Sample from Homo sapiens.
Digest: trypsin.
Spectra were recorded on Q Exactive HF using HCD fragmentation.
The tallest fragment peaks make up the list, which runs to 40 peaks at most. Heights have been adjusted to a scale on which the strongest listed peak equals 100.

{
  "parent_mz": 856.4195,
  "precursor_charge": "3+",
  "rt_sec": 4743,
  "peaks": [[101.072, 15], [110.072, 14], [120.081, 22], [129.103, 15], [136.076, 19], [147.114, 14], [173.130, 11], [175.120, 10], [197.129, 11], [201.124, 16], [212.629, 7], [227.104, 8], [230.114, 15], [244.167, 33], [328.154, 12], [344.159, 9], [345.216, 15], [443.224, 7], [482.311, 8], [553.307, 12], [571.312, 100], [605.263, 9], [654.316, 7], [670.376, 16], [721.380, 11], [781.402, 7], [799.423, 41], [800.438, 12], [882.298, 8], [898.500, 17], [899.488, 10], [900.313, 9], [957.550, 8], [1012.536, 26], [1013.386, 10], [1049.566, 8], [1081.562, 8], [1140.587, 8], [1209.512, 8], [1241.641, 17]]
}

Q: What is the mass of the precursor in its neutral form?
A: It comes to 2566.237 Da, via (m/z − 1.00728) × 3.

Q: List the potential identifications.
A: DSSSM(+15.99)M(+15.99)QTLLTVTQNVEVPETPK (prob. 0.99)

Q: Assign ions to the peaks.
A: imm. Q at 101.072, y1-H2O at 129.103, y1 at 147.114, internal-TV-CO at 173.130, internal-VP at 197.129, internal-TV at 201.124, internal-PE at 227.104, internal-QT at 230.114, y2 at 244.167, internal-PET at 328.154, internal-TQN at 344.159, y3 at 345.216, internal-VTQN at 443.224, y5-H2O at 553.307, y5 at 571.312, y6 at 670.376, y13 2+ at 721.380, y7-H2O at 781.402, y7 at 799.423, b8-H2O at 882.298, y8 at 898.500, b8 at 900.313, y9 at 1012.536, b9 at 1013.386, y10 at 1140.587, b11-H2O at 1209.512, y11 at 1241.641